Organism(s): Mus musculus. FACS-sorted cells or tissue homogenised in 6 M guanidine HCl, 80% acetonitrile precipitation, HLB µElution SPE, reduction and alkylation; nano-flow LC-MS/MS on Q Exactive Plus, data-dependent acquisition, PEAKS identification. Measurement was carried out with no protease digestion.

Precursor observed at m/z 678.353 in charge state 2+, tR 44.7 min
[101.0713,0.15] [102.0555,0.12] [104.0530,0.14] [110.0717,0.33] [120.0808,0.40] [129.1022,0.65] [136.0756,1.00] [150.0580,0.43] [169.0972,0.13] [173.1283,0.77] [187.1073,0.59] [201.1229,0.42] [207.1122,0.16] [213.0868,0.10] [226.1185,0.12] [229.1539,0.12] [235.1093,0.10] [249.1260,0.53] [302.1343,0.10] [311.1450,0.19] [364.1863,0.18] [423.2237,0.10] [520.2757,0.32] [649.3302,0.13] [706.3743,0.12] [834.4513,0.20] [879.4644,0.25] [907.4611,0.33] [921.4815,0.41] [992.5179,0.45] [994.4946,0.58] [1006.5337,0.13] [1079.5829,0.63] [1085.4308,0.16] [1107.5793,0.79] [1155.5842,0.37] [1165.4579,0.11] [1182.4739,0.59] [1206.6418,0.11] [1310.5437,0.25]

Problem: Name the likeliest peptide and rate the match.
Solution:
* SLYASGRTTGIVM	99%

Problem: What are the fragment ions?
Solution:
104.0530,immonium M
136.0756,immonium Y
150.0580,y1
173.1283,a2
201.1229,b2
207.1122,int. YA-28
235.1093,int. YA
249.1260,y2
364.1863,b3
520.2757,y5
834.4513,y8
921.4815,y9
992.5179,y10
994.4946,b10
1079.5829,a11
1107.5793,b11
1155.5842,y11
1206.6418,b12

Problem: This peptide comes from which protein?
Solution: Actin, cytoplasmic 2 (Actg1, P63260), residues 141 to 153; the same sequence is also encoded elsewhere (other genes: 2).